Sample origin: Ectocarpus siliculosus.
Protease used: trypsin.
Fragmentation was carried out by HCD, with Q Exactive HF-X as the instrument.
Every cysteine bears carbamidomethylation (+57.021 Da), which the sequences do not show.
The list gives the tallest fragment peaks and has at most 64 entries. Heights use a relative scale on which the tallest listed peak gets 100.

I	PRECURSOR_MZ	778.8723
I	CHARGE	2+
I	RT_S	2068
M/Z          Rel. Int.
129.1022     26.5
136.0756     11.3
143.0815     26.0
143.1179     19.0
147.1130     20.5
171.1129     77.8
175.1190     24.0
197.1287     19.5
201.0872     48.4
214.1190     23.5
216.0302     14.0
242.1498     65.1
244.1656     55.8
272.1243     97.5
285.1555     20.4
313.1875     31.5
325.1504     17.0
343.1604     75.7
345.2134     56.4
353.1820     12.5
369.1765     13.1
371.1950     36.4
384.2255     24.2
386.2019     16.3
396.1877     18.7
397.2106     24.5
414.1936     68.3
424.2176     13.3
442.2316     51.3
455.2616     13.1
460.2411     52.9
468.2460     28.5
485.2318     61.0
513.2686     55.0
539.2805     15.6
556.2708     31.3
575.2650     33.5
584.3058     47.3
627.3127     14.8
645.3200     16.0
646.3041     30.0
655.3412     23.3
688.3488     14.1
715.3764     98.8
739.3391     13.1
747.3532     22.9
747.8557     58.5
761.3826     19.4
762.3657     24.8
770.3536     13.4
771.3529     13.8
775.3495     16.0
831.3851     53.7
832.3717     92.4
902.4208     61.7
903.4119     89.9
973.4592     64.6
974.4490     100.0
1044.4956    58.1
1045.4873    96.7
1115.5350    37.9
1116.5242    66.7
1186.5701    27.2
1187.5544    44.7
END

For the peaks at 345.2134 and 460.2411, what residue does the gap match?
The two peaks differ by 115.0277; this matches aspartate (D), residue mass 115.0269.

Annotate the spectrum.
* 147.1130 = y1 +K
* 244.1656 = y2 +P
* 345.2134 = y3 +T
* 460.2411 = y4 +D
* 645.3200 = y6 +AN
* 831.3851 = y8 +GE
* 902.4208 = y9 +A
* 973.4592 = y10 +A
* 1044.4956 = y11 +A
* 1115.5350 = y12 +A
* 1186.5701 = y13 +A
* 171.1129 = b2 +VA
* 242.1498 = b3 +A
* 371.1950 = b4 +E
* 442.2316 = b5 +A
* 513.2686 = b6 +A
* 584.3058 = b7 +A
* 655.3412 = b8 +A
* 129.1022 = y1-H2O
* 556.2708 = y5-H2O
* 627.3127 = y6-H2O
* 353.1820 = b4-H2O
* 424.2176 = b5-H2O
* 143.1179 = a2
* 214.1190 = internal AAA
* 272.1243 = internal AAE
* 285.1555 = internal AAAA
* 343.1604 = internal AAEA

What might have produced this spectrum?
VAAEAAAAAGEANDTPK
ID confidence: probable, 90%

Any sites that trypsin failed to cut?
Zero missed sites.